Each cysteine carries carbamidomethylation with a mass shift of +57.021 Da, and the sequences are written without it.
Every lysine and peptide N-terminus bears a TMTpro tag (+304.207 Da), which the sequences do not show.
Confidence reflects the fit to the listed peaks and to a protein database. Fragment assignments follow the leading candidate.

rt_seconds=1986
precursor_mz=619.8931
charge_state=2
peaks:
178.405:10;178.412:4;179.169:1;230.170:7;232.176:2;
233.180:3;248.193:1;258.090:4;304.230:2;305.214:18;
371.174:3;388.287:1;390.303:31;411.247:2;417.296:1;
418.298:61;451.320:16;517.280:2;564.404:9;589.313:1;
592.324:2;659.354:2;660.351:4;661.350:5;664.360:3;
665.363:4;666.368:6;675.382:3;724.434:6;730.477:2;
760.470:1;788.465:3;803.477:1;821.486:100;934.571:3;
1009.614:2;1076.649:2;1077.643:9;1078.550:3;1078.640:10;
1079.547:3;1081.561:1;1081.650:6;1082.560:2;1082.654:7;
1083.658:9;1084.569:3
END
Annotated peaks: no assignments
Peptide candidates: no peptide assigned
Measured neutral mass: 1237.772 Da

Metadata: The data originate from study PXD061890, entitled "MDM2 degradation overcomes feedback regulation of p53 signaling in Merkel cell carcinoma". Sampled organism(s): Homo sapiens. Protein digestion was performed with trypsin. The peptide ions were fragmented by HCD; the mass spectrometer was Orbitrap Fusion Lumos.